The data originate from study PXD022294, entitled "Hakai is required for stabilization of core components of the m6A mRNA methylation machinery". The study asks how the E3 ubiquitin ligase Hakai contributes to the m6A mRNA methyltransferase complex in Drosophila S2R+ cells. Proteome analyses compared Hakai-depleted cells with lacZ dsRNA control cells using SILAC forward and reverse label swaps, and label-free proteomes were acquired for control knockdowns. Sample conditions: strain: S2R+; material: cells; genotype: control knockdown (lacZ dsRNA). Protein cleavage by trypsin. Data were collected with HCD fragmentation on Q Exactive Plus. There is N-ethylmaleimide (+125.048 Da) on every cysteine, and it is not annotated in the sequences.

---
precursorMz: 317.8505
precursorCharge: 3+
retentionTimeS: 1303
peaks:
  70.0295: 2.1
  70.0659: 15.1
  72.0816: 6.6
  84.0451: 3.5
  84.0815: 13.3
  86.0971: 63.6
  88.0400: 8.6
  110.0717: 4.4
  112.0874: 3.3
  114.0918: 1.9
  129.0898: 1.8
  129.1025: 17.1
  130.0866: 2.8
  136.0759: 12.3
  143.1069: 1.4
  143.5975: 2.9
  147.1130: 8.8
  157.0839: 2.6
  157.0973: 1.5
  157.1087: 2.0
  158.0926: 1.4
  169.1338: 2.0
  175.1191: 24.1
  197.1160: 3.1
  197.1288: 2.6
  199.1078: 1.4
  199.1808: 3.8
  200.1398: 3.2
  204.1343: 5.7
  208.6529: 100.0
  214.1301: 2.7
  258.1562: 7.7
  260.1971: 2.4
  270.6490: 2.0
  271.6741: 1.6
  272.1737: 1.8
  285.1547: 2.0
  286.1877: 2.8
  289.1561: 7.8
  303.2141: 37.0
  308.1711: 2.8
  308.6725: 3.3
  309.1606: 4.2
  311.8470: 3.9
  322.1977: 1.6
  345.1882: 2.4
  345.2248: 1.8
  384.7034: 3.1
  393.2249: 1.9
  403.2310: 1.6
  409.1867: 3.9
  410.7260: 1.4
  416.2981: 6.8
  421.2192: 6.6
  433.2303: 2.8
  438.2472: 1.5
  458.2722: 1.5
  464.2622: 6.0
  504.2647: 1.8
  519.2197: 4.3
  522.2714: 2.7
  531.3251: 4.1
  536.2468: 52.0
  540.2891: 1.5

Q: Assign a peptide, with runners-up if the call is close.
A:
  RTYDLKR (confident, 99%)

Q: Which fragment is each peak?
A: {"Imm-K-17": 84.0815, "Imm-L/I": 86.0971, "Imm-D": 88.0400, "Imm-R-17": 112.0874, "Imm-Y": 136.0759, "y2-17^2": 143.5975, "y1-18": 157.1087, "y1-17": 158.0926, "y1": 175.1191, "y3-17^2": 200.1398, "y3^2": 208.6529, "b2": 258.1562, "y2-17": 286.1877, "y2": 303.2141, "parent-18^3": 311.8470, "a3": 393.2249, "y3": 416.2981, "b3": 421.2192, "b4-17": 519.2197, "y4": 531.3251, "b4": 536.2468}

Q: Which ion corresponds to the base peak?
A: m/z 208.6529 is y3^2: the last 3 residues (LKR), charge 2+.

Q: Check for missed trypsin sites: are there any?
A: n = 2; after R1 and K6.

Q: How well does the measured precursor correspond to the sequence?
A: Error -0.1 ppm vs. calculated m/z 317.8505.